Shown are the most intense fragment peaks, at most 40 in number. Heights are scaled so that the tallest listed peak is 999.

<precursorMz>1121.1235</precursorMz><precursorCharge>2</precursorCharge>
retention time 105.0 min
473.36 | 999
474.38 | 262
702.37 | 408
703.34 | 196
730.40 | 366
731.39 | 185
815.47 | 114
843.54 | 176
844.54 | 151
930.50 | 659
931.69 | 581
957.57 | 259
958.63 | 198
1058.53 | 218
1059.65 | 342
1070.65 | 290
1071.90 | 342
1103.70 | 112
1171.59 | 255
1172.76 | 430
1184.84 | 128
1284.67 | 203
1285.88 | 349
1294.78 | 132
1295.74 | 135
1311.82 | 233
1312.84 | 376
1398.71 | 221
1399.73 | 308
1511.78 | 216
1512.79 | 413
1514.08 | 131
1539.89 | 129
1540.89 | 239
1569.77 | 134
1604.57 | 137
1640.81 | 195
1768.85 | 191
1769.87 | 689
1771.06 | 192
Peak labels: y2 473.36; y5 730.40; y6 843.54; y7 957.57; y8 1070.65; y10 1311.82; y12 1539.89; b4 702.37; b5 815.47; b6 930.50; b7 1058.53; b8 1171.59; b9 1284.67; b10 1398.71; b11 1511.78; b14 1768.85; y10-NH3 1294.78; a12 1540.89; y2+i 474.38; b4+i 703.34; y5+i 731.39; y7+i 958.63; y10-NH3+i 1295.74
Possible sequences:
1. (tmt)-VEEDLDQILNLGAEPK(tmt) (0.99)
Formula: C93[13C]8H167N21[15N]2O33; Error: +0.8 ppm; Explained intensity: 56%; Cleavages seen: 9 of 15; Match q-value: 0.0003; Taxon: Homo sapiens

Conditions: The origin of the sample is Homo sapiens. Sample conditions: material: bronchoalveolar lavage fluid supernatant; mixed groups: active TB pretreatment and end of treatment in one TMT set; extract: albumin and IgG depleted, C18 StageTip fractionated peptides; fraction: fraction 3. Proteins were digested with trypsin. Data were collected with CID fragmentation on Orbitrap Fusion Lumos. The fragment scans are low resolution (about ±0.5 m/z).